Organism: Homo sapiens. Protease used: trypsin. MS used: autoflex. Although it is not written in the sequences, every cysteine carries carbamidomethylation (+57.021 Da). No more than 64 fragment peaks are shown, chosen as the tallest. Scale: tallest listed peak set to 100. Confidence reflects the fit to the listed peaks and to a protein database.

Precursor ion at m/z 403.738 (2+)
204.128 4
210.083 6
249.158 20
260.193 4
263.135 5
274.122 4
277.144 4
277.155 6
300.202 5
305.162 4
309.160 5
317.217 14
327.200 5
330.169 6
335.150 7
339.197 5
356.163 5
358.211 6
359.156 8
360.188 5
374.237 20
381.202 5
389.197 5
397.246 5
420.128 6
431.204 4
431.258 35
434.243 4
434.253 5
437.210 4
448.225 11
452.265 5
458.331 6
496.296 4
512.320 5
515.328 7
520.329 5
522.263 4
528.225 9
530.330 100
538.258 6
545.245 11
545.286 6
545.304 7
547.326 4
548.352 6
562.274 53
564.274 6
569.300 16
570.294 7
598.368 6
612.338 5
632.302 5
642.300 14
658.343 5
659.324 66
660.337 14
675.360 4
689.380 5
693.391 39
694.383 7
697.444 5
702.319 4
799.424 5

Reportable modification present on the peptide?
No, none.

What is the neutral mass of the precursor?
805.461 Da = 2 × (m/z − 1.00728).

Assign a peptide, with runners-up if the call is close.
LYVGGLGK - very high, 99%

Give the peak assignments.
  317.217 y3
  374.237 y4
  431.258 y5
  530.330 y6
  693.391 y7
  277.155 b2
  358.211 b3-H2O
  249.158 a2
  327.200 int. VGGL

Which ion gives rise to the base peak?
m/z 530.330 represents y6, namely the last 6 residues (VGGLGK), charge 1+.

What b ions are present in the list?
b2.